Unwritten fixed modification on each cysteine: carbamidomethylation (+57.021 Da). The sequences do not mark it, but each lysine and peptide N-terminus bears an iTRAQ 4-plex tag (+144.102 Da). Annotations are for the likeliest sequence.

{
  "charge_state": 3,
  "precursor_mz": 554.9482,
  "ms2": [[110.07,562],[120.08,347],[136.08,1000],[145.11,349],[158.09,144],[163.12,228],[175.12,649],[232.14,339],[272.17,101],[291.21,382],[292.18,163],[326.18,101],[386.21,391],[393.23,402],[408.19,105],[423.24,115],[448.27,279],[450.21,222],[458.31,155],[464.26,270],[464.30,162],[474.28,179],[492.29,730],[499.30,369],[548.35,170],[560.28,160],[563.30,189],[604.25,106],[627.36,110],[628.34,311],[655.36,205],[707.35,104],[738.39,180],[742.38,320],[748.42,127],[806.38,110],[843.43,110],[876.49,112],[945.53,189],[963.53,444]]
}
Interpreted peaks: 120.08: imm. F; 136.08: imm. Y; 145.11: whole tag; 158.09: y1-NH3; 175.12: y1; 292.18: b1; 386.21: y3-CH4SO; 393.23: b2; 450.21: y3; 464.30: a3; 474.28: b3-H2O; 492.29: b3; 499.30: y4-CH4SO; 563.30: y4; 627.36: a4; 628.34: y5-CH4SO; 655.36: b4; 738.39: b5-H2O; 742.38: y6-CH4SO; 806.38: y6; 843.43: y7-CH4SO
Proposed sequence: FTVYTTNELQM(ox)R - 0.99
Modified residues: oxidation on M11 | Molecular formula: C70[13C]3H115N18[15N]O23S | Precursor error: +1.4 ppm | Taxon: Mus musculus | Order not fixed by the main ion series: N7-E8, Q10-M11

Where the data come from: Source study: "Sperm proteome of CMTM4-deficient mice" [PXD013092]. This one is from Mus musculus. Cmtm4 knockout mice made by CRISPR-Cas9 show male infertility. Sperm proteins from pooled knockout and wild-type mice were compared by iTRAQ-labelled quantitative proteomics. Recorded for this sample: material: sperm; itraq mix: Cmtm4 knockout and wild type. The proteins had been digested by trypsin. The mass spectrometer used for acquisition was Q Exactive.